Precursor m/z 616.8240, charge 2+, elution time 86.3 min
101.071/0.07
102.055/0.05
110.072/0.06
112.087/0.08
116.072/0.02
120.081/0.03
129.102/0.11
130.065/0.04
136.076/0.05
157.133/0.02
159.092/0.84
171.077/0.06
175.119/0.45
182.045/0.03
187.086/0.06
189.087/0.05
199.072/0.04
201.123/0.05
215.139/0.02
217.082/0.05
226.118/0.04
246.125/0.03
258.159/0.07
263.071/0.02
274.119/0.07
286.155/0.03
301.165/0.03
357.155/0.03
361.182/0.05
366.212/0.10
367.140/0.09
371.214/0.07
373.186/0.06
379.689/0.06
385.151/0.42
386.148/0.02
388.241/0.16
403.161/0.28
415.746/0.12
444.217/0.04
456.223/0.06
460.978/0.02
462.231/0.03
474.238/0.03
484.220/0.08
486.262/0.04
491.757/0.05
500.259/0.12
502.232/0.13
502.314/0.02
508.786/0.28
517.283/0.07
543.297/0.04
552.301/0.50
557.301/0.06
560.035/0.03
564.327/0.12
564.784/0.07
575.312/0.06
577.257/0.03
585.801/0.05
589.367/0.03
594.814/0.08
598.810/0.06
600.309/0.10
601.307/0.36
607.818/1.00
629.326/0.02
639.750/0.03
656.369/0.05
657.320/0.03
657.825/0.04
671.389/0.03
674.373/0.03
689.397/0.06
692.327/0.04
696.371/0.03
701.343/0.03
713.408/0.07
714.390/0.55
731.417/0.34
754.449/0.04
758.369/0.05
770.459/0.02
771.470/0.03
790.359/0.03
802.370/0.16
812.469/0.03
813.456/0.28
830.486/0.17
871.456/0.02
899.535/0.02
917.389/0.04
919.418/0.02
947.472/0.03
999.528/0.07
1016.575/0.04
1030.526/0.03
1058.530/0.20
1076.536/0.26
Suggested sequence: ESWVITEGRR
Certainty: confident, 99%
Molecular formula: C53H85N17O17 | Mass error: +2.0 ppm | Explained intensity: 71% | Protein match: Cytochrome c oxidase subunit 26, mitochondrial (COX26, Q2V2P9) | Protein positions: 26-35 | Organism: Saccharomyces cerevisiae | Termini: one end was not made by the enzyme | Residues the ladder does not order: I5-T6, G8-R9
Peak assignments: 102.06 a1, 112.09 Imm-R-NH3, 159.09 Imm-W, 175.12 y1, 189.09 a2, 199.07 b2-H2O, 215.14 internal IT, 217.08 b2, 246.13 internal SW-CO, 258.16 internal WV-CO, 274.12 internal SW, 286.16 internal WV, 366.21 y6 2+, 371.21 y3-NH3, 373.19 internal SWV, 385.15 b3-H2O, 388.24 y3, 403.16 b3, 415.75 y7 2+, 474.24 a4, 484.22 b4-H2O, 500.26 y4-NH3, 502.23 b4, 508.79 y8 2+, 517.28 y4, 543.30 y9-H2O 2+, 552.30 y9 2+, 601.31 y5-NH3, 607.82 parent-H2O 2+, 713.41 y6-H2O, 714.39 y6-NH3, 731.42 y6, 812.47 y7-H2O, 813.46 y7-NH3, 830.49 y7, 999.53 y8-NH3, 1030.53 a9, 1058.53 b9

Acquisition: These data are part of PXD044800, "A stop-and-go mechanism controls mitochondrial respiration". The sample analysed here came from Saccharomyces cerevisiae. Conditions of this sample: material: mitochondria. The proteins underwent trypsin digestion. Acquisition instrument: Orbitrap Exploris 480.